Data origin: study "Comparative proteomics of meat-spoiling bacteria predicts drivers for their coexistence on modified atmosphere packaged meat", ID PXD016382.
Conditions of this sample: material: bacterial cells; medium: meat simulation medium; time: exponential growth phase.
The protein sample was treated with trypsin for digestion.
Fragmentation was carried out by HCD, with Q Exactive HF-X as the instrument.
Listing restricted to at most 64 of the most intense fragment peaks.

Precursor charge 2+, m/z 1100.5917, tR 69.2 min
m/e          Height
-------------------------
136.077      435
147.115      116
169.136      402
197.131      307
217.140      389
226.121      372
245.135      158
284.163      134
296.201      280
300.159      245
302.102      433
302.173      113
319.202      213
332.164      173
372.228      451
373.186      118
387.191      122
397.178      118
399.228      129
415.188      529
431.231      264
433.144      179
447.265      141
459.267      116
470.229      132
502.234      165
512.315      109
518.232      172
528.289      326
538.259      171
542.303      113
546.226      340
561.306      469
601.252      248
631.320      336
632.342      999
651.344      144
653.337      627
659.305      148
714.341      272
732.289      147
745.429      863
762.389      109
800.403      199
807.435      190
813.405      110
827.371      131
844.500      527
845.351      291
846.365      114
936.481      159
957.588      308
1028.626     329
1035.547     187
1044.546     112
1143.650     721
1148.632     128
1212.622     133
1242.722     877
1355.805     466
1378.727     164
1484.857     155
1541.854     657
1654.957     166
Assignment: LSYPVVYTEIVEGVIFEDK
Confidence: 90%
PTMs: none; Molecular formula: C104H158N20O32; Explained intensity: 11%; Cleavages seen: 8 of 18; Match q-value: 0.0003; Source protein: Ribonuclease Z (rnz, A0A9Q3SW69); Measured neutral mass: 2199.169 Da; Order taken from the database: L1-Y7, T8-E9, G13-V14, F16-D18
Annotation:
m/z 136.077: Imm-Y
m/z 147.115: y1
m/z 538.259: y4
m/z 542.303: b5-H2O
m/z 651.344: y5
m/z 762.389: y13-H2O(2+)
m/z 807.435: y7
m/z 936.481: y8
m/z 1035.547: y9
m/z 1148.632: y10
m/z 1378.727: y12
Probably co-isolated: IMNGELGEIVDALVIANQTAK, 2+, precursor 1100.10. Ions: b2 245.135, y3 319.202, y4 447.265, y5 561.306, y6 632.342, y7 745.429, y8 844.500, y9 957.588, y10 1028.626, y11 1143.650, y12 1242.722, y13 1355.805, y14 1484.857, y16 1654.957